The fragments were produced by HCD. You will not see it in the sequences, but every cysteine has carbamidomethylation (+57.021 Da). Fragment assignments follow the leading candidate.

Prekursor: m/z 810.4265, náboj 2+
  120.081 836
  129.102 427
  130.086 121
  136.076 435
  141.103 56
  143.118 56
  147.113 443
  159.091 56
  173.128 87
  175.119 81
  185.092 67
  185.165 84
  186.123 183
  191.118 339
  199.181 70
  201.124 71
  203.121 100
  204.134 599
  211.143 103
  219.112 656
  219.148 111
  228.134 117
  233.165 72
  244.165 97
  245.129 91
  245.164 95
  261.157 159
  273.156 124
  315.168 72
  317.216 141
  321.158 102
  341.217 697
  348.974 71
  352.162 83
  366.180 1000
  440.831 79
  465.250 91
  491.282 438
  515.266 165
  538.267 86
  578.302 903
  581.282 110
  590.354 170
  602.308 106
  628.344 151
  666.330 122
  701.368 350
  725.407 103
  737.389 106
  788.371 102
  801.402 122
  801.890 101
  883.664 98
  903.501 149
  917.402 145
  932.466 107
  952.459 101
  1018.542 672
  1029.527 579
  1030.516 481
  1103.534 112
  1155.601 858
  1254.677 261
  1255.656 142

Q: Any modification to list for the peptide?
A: Modifications to report: none.

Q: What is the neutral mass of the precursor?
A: 1618.838 Da, obtained as 2 × (m/z − 1.00728).

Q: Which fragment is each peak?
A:
y1 +K 147.113
y2 +G 204.134
y3 +L 317.216
y5 +SS 491.282
y6 +V 590.354
y9 +AEI 903.501
y10 +D 1018.542
y11 +H 1155.601
y11 2+ 578.302
y12 +V 1254.677
y13 2+ +F 701.368
b2 +AF 219.112
b3 +F 366.180
b4 +V 465.250
b5 +H 602.308
b7 +DA 788.371
b8 +E 917.402
y1-H2O 129.102
y1-NH3 130.086
y2-H2O 186.123
a2 191.118
internal SL-CO 173.128
internal SL 201.124
internal VHD 352.162
imm F 120.081

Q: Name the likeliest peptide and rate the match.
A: AFFVHDAEIVSSLGK (high, 99%)

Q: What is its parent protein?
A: Notchless protein homolog 1 (NLE1, Q9NVX2), residues 61 to 75.

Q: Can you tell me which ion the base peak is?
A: m/z 366.180, ion b3, the first 3 residues (AFF), charge 1+.

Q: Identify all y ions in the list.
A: y1, y2, y3, y5, y6, y9, y10, y11, y12 and y13.